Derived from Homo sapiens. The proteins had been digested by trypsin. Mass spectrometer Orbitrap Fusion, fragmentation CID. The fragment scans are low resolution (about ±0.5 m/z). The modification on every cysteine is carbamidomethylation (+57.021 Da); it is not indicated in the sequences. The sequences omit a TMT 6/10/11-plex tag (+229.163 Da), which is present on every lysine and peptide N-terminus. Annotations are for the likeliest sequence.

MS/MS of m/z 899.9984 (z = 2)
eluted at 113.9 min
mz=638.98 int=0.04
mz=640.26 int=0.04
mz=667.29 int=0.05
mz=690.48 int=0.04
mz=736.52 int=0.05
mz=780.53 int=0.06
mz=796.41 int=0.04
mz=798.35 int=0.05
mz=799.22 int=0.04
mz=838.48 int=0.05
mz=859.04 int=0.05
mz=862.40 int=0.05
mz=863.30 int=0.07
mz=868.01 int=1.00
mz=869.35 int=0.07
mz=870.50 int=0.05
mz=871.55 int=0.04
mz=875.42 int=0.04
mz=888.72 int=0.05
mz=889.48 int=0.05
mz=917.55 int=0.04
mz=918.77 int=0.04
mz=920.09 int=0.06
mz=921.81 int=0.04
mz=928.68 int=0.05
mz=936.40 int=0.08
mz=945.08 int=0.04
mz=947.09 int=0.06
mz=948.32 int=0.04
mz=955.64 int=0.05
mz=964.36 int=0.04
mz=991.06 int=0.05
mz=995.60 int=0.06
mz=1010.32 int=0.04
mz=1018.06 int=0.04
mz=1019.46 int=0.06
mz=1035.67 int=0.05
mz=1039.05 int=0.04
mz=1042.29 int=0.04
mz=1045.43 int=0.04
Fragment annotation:
936.40	y7
863.30	b5
780.53	y5
1019.46	b7
667.29	y4
Assignment: CM(+15.99)VQVGVISGFK
Estimated confidence: 0.90
Mods: oxidation on M2 | Elemental formula: C74[13C]8H137N17[15N]2O21S2 | Matched intensity: 11% | Bond coverage: 3 of 11 | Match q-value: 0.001 | Measured neutral mass: 1797.982 Da